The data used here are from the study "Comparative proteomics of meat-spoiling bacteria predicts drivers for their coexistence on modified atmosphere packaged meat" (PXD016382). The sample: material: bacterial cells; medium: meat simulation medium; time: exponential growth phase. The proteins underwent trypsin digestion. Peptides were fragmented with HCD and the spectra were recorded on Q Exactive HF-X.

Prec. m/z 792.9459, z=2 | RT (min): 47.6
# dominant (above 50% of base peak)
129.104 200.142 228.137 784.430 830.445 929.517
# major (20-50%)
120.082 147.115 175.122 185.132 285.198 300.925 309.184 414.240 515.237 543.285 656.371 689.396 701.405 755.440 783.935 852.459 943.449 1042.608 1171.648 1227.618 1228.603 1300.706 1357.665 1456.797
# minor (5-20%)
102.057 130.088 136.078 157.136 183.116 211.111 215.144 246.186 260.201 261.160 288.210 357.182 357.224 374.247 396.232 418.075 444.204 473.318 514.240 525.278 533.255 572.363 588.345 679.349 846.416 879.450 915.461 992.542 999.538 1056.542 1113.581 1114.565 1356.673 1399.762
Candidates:
1. KGVEELVEENAVLR: almost certain
Explained intensity: 37%; Protein: Replication initiation control protein YabA (yabA, A0A2R8A3D8); Order not shown by the fragments: N10-V12
Fragment annotation:
* 102.057 = imm E
* 175.122 = y1
* 285.198 = b3
* 288.210 = y2
* 396.232 = b4-H2O
* 414.240 = b4
* 525.278 = b5-H2O
* 543.285 = b5
* 572.363 = y5
* 656.371 = b6
* 701.405 = y6
* 755.440 = b7
* 783.935 = prec-H2O²⁺
* 784.430 = prec-NH3²⁺
* 830.445 = y7
* 929.517 = y8
* 1042.608 = y9
* 1171.648 = y10
* 1399.762 = y12
* 1456.797 = y13